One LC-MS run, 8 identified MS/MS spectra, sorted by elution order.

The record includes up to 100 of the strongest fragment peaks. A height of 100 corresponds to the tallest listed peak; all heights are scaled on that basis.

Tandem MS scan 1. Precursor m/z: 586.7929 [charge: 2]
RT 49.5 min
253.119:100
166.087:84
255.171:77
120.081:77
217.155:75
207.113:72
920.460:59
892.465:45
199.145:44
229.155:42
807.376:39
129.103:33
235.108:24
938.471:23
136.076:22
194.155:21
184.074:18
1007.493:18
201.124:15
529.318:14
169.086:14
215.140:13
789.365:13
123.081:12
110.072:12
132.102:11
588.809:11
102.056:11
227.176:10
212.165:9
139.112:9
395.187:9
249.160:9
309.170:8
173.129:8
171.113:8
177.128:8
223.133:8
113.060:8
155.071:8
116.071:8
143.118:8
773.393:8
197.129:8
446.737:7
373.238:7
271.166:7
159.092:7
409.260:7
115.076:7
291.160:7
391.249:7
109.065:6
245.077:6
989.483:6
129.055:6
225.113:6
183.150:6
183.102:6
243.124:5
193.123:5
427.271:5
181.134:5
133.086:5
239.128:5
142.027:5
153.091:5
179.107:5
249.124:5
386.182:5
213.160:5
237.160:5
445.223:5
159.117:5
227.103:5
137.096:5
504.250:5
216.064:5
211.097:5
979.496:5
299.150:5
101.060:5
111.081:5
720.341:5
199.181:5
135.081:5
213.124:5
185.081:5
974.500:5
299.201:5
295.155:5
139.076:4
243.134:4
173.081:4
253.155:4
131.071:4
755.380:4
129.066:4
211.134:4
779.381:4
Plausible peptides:
- SFGARNSSISF (confidence 0.99)
PTMs: none; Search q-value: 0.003
Peaks accounted for: 120.08: imm F, 166.09: y1, 207.11: a2, 235.11: b2, 253.12: y2, 395.19: b8-H2O 2+, 504.25: b10 2+, 720.34: b7, 779.38: a8, 789.37: b8-H2O, 807.38: b8, 892.47: a9, 920.46: b9, 938.47: y9, 979.50: a10, 989.48: b10-H2O, 1007.49: b10

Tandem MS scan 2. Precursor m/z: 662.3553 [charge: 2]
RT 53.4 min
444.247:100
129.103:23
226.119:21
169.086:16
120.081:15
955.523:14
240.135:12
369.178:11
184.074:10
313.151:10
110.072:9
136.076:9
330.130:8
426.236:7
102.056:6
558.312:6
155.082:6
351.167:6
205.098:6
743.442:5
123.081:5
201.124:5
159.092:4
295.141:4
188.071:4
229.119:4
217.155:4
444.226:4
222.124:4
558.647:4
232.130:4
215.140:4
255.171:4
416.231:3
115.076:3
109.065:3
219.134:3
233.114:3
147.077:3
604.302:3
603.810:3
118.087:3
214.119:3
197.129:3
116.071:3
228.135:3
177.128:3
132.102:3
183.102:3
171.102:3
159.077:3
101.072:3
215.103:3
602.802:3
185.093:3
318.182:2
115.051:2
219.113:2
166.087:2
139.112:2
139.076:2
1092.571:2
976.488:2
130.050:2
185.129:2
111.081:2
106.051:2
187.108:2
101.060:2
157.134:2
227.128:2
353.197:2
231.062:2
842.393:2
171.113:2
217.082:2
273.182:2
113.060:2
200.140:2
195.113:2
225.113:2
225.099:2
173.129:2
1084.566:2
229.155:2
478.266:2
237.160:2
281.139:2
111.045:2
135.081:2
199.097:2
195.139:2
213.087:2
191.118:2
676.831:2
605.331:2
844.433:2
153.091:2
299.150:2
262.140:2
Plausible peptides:
- (pyro)-QKEPDLRLENV (confidence 0.90)
PTMs: cyclisation to pyroglutamate on the N-terminus; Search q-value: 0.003
Peaks accounted for: 101.07: imm Q, 102.06: imm E, 118.09: y1, 214.12: y2-H2O, 215.10: y2-NH3, 222.12: b2-H2O, 232.13: y2, 240.14: b2, 351.17: b3-H2O, 369.18: b3, 478.27: y8 2+, 603.81: b10 2+, 743.44: y6, 955.52: y8, 1084.57: y9, 1092.57: b9

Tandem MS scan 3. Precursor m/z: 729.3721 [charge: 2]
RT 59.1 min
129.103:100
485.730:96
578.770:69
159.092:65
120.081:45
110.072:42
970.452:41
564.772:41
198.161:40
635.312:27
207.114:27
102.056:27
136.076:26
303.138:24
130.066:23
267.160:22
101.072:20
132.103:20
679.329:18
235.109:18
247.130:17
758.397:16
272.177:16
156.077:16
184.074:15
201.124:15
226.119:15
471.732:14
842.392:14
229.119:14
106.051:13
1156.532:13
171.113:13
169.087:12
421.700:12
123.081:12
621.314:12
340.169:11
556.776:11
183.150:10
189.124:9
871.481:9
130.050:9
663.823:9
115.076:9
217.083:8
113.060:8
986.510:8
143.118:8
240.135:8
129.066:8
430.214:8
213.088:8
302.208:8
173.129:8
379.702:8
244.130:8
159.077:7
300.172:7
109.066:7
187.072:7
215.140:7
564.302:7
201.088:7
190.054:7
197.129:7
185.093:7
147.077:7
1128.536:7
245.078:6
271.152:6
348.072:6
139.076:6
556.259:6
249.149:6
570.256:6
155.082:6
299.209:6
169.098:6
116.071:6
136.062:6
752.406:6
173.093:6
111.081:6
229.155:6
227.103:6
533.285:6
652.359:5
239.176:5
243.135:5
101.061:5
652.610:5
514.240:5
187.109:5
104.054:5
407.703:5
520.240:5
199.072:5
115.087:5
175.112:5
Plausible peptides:
- NRVGHDYQWIGL (confidence 0.99)
PTMs: none; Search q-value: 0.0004
Peaks accounted for: 101.07: imm Q, 110.07: imm H, 132.10: y1, 136.08: imm Y, 159.09: imm W, 171.11: y2-H2O, 189.12: y2, 271.15: b2, 302.21: y3, 340.17: b6 2+, 421.70: b7 2+, 485.73: b8 2+, 564.30: b5, 570.26: b9-NH3 2+, 578.77: b9 2+, 635.31: b10 2+, 663.82: b11 2+, 679.33: b6, 842.39: b7, 970.45: b8, 1128.54: a9, 1156.53: b9

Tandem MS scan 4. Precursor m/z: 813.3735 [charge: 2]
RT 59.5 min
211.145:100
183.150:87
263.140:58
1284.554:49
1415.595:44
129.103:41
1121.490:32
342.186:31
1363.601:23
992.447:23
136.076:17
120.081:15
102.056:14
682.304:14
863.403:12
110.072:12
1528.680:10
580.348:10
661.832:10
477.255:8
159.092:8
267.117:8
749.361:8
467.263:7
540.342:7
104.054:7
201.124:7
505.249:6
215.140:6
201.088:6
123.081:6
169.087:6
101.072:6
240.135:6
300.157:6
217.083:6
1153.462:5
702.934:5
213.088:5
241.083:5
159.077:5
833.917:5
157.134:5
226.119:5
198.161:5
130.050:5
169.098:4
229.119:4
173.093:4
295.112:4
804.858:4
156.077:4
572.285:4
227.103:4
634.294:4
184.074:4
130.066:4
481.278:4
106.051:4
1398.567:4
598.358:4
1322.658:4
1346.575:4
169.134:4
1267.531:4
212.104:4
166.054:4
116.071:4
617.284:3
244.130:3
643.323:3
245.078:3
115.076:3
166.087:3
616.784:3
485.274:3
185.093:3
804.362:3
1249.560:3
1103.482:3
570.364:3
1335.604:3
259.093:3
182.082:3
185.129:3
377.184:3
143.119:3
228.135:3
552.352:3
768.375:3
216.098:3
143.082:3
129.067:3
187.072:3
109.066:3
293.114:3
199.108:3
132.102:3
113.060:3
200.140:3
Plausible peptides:
- PLMYEENSRENPF (confidence 0.99)
PTMs: none; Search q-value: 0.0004
Peaks accounted for: 102.06: imm E, 104.05: imm M, 120.08: imm F, 136.08: imm Y, 166.09: y1, 183.15: a2, 211.15: b2, 212.10: internal NP, 241.08: internal EE-H2O, 259.09: internal EE, 263.14: y2, 267.12: internal MY-CO, 293.11: internal YE, 295.11: internal MY, 342.19: b3, 377.18: y3, 477.26: a4, 505.25: b4, 634.29: b5, 682.30: b11 2+, 749.36: y6, 804.36: p-H2O 2+, 804.86: p-NH3 2+, 863.40: y7, 992.45: y8, 1103.48: b9-NH3, 1121.49: y9, 1249.56: b10, 1267.53: y10-NH3, 1284.55: y10, 1335.60: a11, 1346.58: b11-NH3, 1363.60: b11, 1398.57: y11-NH3, 1415.60: y11, 1528.68: y12

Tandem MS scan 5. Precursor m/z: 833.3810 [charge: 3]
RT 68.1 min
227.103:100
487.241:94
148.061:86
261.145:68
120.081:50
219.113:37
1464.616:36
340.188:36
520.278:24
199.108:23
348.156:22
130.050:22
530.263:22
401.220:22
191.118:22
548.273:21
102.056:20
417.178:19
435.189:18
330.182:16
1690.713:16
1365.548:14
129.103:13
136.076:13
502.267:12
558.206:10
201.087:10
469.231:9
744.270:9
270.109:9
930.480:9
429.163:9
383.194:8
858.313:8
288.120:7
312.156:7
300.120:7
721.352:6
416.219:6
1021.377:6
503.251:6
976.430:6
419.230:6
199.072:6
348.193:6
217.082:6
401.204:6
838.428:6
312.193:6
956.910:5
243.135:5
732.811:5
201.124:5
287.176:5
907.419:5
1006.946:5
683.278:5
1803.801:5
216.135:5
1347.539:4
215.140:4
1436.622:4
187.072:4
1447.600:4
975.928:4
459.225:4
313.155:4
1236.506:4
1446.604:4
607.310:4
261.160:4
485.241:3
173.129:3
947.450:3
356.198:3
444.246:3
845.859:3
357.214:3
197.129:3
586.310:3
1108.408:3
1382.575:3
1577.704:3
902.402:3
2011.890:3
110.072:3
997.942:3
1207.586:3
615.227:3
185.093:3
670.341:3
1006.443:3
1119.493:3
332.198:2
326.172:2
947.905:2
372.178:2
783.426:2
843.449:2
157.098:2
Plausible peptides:
- FAESLPSDEEGENYSKEVPEIE (confidence 0.99)
PTMs: none; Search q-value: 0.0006
Peaks accounted for: 102.06: imm E, 120.08: imm F, 130.05: y1-H2O, 136.08: imm Y, 148.06: y1, 157.10: internal PS-CO, 173.13: internal SL-CO, 185.09: internal PS, 187.07: internal EG, 191.12: a2, 197.13: internal VP, 199.07: internal ES-H2O, 199.11: internal PE-CO, 201.09: internal AE, 201.12: internal SL, 216.14: internal SK, 217.08: internal ES, 219.11: b2, 227.10: internal PE, 243.14: y2-H2O, 261.15: y2, 270.11: internal AES-H2O, 288.12: internal AES, 300.12: internal PSD, 326.17: internal EVP, 340.19: internal PEI, 348.16: b3, 357.21: internal KEV, 372.18: y3-H2O, 401.20: internal AESL, 417.18: b4-H2O, 429.16: internal PSDE, 435.19: b4, 444.25: internal SKEV, 469.23: y4-H2O, 487.24: y4, 520.28: a5, 530.26: b5-H2O, 548.27: b5, 558.21: internal PSDEE, 586.31: y5, 615.23: internal PSDEEG, 843.45: y7, 930.48: y8, 947.91: b17-H2O 2+, 956.91: b17 2+, 975.93: y17 2+, 976.43: b9, 1006.44: b18 2+, 1006.95: b18 2+ iso1, 1119.49: b20 2+, 1207.59: y10, 2011.89: b18

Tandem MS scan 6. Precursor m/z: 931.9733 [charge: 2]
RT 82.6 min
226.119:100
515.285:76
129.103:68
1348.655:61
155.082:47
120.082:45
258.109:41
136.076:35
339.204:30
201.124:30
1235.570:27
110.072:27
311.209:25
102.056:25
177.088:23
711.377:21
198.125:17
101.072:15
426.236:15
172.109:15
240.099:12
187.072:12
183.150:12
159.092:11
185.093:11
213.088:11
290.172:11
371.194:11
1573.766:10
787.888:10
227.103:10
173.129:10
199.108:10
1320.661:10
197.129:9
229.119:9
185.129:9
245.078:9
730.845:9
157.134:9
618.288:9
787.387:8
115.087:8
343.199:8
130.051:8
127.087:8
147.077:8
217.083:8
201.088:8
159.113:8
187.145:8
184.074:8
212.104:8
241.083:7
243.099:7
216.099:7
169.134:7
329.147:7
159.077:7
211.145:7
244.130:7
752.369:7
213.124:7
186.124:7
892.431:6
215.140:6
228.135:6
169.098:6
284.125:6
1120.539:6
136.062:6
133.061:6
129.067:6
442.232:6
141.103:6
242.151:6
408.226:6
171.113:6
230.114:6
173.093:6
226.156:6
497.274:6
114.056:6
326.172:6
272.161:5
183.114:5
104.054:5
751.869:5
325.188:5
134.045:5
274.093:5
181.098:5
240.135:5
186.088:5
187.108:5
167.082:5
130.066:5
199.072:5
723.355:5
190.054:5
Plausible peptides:
- ADALANAAGHLDDLPGALSA (confidence 0.99)
PTMs: none; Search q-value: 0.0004
Peaks accounted for: 110.07: imm H, 159.08: a2, 177.09: y2, 187.07: b2, 226.12: internal PGA, 230.11: a3, 240.10: b3-H2O, 242.15: internal GAL, 258.11: b3, 272.16: y3-H2O, 290.17: y3, 326.17: internal DLP, 339.20: internal LPGA, 343.20: y4-H2O, 371.19: b4, 426.24: internal PGALS, 442.23: b5, 497.27: y6-H2O, 515.29: y6, 618.29: b13 2+, 723.36: b15 2+, 751.87: b16 2+, 752.37: b16 2+ iso1, 787.39: b17 2+, 787.89: b17 2+ iso1, 892.43: b10, 1120.54: b12, 1235.57: b13, 1320.66: a14, 1348.66: b14, 1573.77: b17

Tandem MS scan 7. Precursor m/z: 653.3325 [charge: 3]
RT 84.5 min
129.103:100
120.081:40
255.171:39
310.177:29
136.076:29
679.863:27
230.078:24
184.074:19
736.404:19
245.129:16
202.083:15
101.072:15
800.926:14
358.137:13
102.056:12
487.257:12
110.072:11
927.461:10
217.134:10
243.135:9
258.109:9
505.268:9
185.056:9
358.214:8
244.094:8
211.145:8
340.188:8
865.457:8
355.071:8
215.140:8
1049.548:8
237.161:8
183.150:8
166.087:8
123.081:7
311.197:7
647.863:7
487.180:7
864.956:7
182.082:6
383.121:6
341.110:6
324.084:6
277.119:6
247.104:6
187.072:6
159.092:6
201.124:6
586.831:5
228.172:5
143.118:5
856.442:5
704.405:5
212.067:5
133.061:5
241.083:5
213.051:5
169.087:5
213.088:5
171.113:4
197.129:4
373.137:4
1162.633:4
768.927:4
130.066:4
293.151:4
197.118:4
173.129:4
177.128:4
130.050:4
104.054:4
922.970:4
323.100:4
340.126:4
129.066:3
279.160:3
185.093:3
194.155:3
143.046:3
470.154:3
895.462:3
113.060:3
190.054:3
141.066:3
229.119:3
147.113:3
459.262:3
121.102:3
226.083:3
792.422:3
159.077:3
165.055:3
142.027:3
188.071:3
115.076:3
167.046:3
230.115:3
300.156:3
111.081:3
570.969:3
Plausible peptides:
- NDQELGEYLARM(ox)LVKY (confidence 0.90)
PTMs: oxidation on M12; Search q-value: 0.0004
Peaks accounted for: 101.07: imm Q, 102.06: imm E, 104.05: imm M, 136.08: imm Y, 182.08: y1, 202.08: a2, 212.07: b2-H2O, 213.05: b2-NH3, 230.08: b2, 293.15: y2-NH3, 300.16: internal ELG, 310.18: y2, 340.13: b3-H2O, 341.11: b3-NH3, 358.14: b3, 373.14: internal DQE, 470.15: b4-NH3, 487.18: b4, 586.83: y9 2+, 647.86: y11-CH4SO 2+, 679.86: y11 2+, 704.41: y12-CH4SO 2+, 736.40: y12 2+, 768.93: y13-CH4SO 2+, 800.93: y13 2+, 856.44: y14-NH3 2+, 864.96: y14 2+, 865.46: y14 2+ iso1

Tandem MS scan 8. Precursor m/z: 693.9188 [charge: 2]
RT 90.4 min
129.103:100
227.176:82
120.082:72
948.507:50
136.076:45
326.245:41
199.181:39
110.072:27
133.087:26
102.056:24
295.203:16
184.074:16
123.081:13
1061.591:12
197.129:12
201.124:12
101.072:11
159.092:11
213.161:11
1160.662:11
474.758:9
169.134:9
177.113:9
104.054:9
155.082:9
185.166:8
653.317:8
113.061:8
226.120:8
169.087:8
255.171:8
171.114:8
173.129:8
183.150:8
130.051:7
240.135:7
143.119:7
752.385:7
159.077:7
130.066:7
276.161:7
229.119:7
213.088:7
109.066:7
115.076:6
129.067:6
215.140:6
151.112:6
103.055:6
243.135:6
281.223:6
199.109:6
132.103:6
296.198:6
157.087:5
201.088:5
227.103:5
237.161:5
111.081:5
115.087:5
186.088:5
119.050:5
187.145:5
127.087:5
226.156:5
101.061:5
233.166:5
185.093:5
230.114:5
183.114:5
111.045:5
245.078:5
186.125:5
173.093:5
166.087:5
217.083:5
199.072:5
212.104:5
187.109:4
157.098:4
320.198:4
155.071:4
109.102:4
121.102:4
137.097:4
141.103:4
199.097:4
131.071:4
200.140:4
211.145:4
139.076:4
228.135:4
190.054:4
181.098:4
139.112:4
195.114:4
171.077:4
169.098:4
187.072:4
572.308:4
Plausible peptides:
- ILVLPVVFETEK (confidence 0.90)
PTMs: none; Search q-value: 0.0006
Peaks accounted for: 102.06: imm E, 120.08: imm F, 129.10: y1-H2O, 199.18: a2, 227.18: b2, 296.20: internal PVV, 326.25: b3, 474.76: y8 2+, 572.31: internal PVVFE, 653.32: y5, 752.39: y6, 948.51: y8, 1061.59: y9, 1160.66: y10

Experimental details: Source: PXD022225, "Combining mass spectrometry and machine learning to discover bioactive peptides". The material is from Mus musculus. Heat-stabilized tissue extracted with 0.5% acetic acid or 6 M urea, 10 kDa MWCO filtration, C8 StageTips, no reduction/alkylation; nano-LC C18 160 min gradient on Q Exactive/QE HF, top6 HCD DDA. Experimental condition: material: brain; strain: C57BL/KS; genotype: Lepr db/+; health: lean control; time: age 15 weeks. Measurement was carried out with no protease digestion. Fragmentation type: HCD.